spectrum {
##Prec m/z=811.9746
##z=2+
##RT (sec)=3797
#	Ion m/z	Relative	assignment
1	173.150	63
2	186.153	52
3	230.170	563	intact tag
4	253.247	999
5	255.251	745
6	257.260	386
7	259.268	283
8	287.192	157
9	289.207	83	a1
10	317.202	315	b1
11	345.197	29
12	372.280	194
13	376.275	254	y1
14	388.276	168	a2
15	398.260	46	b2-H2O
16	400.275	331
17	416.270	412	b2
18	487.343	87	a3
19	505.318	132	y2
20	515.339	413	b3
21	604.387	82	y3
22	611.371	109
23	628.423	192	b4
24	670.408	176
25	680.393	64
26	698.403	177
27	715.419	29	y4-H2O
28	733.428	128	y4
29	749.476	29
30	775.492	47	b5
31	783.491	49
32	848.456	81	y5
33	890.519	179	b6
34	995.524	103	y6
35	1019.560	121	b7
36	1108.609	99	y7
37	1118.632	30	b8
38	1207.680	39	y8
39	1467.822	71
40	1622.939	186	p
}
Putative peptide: (+229.16)-SVVLFDEVEK(+229.16) (very high, 99%)
PTMs: a TMT 6/10/11-plex tag on the N-terminus and a TMT 6/10/11-plex tag on K10
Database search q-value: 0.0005
Order not shown by the fragments: none

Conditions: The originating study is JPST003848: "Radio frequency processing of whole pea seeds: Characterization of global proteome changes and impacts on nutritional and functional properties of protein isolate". The biological material was derived from Lathyrus oleraceus subsp. oleraceus. Sample conditions: material: seed protein isolate. enzyme=trypsin. Data acquired on Q Exactive.